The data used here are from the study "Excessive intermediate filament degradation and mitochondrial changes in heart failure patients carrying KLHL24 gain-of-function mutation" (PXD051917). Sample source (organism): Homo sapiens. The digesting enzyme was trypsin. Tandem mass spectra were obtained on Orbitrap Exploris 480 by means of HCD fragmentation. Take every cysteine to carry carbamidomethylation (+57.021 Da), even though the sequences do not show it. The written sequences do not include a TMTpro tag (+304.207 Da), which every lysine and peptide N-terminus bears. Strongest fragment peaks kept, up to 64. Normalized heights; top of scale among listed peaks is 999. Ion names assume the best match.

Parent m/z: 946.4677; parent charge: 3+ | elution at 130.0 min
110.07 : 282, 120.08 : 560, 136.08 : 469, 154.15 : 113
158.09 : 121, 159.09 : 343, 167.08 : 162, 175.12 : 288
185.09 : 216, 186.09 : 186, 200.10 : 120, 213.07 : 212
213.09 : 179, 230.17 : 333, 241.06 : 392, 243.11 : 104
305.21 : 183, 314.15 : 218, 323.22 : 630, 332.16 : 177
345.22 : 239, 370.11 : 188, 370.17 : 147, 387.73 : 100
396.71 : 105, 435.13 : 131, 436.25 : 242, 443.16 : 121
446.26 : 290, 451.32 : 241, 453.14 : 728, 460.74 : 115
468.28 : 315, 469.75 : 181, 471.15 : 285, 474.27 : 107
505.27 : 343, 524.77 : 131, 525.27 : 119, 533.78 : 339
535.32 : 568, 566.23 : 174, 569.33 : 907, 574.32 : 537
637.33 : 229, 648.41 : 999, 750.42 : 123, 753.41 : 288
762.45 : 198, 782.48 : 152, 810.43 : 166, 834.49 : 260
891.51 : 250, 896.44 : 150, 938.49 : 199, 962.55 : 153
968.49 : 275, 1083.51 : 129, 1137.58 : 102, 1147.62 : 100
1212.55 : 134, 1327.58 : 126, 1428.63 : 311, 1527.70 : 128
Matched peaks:
175.12 → y1 +R
345.22 → y3 +GI
474.27 → y4 +E
637.33 → y5 +Y
750.42 → y6 +I
968.49 → y8 +SM
1083.51 → y9 +D
1212.55 → y10 +E
1327.58 → y11 +D
1428.63 → y12 +T
1527.70 → y13 +V
436.25 → b1 +M
535.32 → b2 +V
648.41 → b3 +I
834.49 → b4 +W
891.51 → b5 +G
962.55 → b6 +A
1147.62 → b8 +NA
158.09 → y1-NH3
243.11 → internal GAN
136.08 → imm Y
159.09 → imm W
305.21 → intact tag
Top hit: MVIWGANAYVTDEDSMIYEGIR
Match probability: 0.99
Calculated mass: 2836.3736 Da; Mass error: +2.7 ppm; Cleavages seen: 18 of 21; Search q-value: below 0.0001; Protein's organism: Homo sapiens; Stretches of unproven order: N7-A8, S15-M16, G20-I21